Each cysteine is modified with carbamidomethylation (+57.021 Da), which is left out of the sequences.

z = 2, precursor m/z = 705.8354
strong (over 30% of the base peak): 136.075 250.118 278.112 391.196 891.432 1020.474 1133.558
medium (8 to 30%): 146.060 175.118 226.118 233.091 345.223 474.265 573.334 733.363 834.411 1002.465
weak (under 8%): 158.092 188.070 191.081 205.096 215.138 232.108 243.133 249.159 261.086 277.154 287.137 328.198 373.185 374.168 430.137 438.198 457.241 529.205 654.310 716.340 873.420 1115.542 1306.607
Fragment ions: [(250.118, "a2"), (891.432, "y8"), (1020.474, "y9"), (1133.558, "y10"), (278.112, "b2"), (136.075, "imm. Y"), (391.196, "b3"), (345.223, "y3"), (733.363, "y6"), (1002.465, "y9-18"), (834.411, "y7"), (175.118, "y1"), (474.265, "y4"), (573.334, "y5"), (373.185, "b3-18"), (249.159, "YL-28 internal"), (374.168, "b3-17"), (243.133, "LE internal"), (261.086, "b2-17"), (215.138, "LE-28 internal"), (873.420, "y8-18"), (1115.542, "y10-18"), (158.092, "y1-17"), (457.241, "y4-17"), (328.198, "y3-17"), (277.154, "YL internal"), (716.340, "y6-17")]
Top hit: NYLEGTCVEGLR (prob. 99%)
Formula: C59H95N17O21S
Monoisotopic mass: 1409.6609 Da
Precursor error: -3.3 ppm
Matched intensity: 90%
Bonds covered: 9 of 11
Neutral mass: 1409.656 Da
Order not fixed by the main ion series: N1-Y2, G10-L11

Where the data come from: The sample comes from Bos taurus. Experimental condition: strain: TBL20 (BL20 infected with Theileria annulata Hissar); material: extracellular vesicles from culture supernatant; treatment: Theileria annulata infection; time: 12 hours conditioning; medium: RPMI with 20% EV-depleted fetal calf serum; extract: ultracentrifugation EV pellet, tryptic digest. Digestion enzyme: trypsin. Recorded on Q Exactive.